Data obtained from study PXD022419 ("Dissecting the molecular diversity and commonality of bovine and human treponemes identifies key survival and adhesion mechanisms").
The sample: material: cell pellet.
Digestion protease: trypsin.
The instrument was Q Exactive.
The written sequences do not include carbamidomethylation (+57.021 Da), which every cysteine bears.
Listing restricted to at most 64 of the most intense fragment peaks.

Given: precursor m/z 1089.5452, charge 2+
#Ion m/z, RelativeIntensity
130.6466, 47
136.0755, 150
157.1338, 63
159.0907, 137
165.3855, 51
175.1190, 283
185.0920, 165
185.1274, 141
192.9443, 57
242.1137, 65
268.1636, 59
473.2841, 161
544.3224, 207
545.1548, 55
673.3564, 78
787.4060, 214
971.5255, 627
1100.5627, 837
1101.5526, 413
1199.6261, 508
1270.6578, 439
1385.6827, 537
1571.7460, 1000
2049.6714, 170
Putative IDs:
- LATTGYWDAVEALNEAGGAIR - confident
Modifications: none; Calculated mass: 2177.0753 Da; Precursor error: +0.3 ppm; Bond coverage: 12 of 20; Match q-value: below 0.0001; Measured neutral mass: 2177.076 Da
Labelled peaks: 136.0755 [imm(Y)] | 157.1338 [a2] | 159.0907 [imm(W)] | 175.1190 [y1] | 185.1274 [b2] | 268.1636 [b3-H2O] | 473.2841 [y5] | 544.3224 [y6] | 673.3564 [y7] | 787.4060 [y8] | 971.5255 [y10] | 1100.5627 [y11] | 1199.6261 [y12] | 1270.6578 [y13] | 1385.6827 [y14] | 1571.7460 [y15]